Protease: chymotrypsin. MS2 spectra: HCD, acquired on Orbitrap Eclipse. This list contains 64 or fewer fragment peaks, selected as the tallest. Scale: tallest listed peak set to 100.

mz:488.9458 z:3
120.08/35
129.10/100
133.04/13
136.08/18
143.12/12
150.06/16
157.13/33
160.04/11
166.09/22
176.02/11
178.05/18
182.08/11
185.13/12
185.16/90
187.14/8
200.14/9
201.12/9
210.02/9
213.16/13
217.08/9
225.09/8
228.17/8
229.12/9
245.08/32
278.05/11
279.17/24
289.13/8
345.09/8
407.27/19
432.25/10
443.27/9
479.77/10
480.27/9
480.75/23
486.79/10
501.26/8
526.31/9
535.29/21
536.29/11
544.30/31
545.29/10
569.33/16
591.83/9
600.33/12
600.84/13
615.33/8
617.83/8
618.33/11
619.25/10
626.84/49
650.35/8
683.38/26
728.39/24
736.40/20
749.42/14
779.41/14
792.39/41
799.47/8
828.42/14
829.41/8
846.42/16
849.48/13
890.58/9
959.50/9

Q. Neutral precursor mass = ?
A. 1463.816 Da, found by subtracting 1.00728 from the m/z and multiplying the difference by 3.

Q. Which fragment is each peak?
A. 185.16: a2, 626.84: y10²⁺, 120.08: imm F, 683.38: y11²⁺, 279.17: y2, 166.09: y1, 407.27: y3, 569.33: y9²⁺, 213.16: b2, 133.04: imm C(cam), 618.33: y10-H2O²⁺ 13C, 545.29: C(+57.02)KQK internal, 959.50: b8, 890.58: y7, 617.83: y10-H2O²⁺

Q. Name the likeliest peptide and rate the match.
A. VIDSC(+57.02)KQKVKLF (0.99)

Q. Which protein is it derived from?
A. ATP-dependent RNA helicase A (DHX9, Q08211), residues 728 to 739.

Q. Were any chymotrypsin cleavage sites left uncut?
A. The count is 1, after L11.

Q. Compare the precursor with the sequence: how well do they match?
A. The expected m/z is 488.9463, making the error -1.0 ppm.

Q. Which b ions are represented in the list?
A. b2 and b8.